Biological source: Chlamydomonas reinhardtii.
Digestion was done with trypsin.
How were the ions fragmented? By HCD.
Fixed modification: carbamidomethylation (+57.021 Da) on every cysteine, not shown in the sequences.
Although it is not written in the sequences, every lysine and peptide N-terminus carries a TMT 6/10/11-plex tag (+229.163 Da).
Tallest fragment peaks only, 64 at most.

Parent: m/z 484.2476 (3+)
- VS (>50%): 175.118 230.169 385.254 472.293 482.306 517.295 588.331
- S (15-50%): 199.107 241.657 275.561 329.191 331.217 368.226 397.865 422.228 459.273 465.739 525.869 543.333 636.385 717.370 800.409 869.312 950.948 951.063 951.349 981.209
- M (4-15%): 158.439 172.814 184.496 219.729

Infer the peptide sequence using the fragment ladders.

The neutral mass is 1449.721 Da for the 3+ precursor at m/z 484.2476.

Take water plus a proton (19.018) as the start and read the y series from the C-terminus:
y1 175.118: +156.100 = R
y3 385.254: +210.136 = a gap, perhaps L/I + P
y4 482.306: +97.052 = P
The whole peptide (MH+) lies 968.42 above the last y ion, matching a gap, not read here

We read the b series from the N-terminus, starting from a proton (1.007):
b1 331.217: +330.210 = T with the terminal +229.16
b2 517.295: +186.078 = W
b3 588.331: +71.036 = A
b4 717.370: +129.039 = E

The complement of y 482.306 lies 252.06 from b 717.370: a gap, not read here

From these steps alone: TWAE<252.06>P<210.136>R.

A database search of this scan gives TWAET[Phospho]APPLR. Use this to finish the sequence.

252.06: T[Phospho]A, 252.051 by calculation
210.136: PL, 210.137 by calculation
The peptide's calculated mass is 1449.722 Da.

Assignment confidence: 99%
Fragment matches: 175.118 y1 | 230.169 whole tag | 241.657 y4^2+ | 331.217 b1 | 368.226 y3-NH3 | 385.254 y3 | 482.306 y4 | 517.295 b2 | 588.331 b3 | 636.385 y6-H3PO4 | 717.370 b4 | 800.409 b5-H3PO4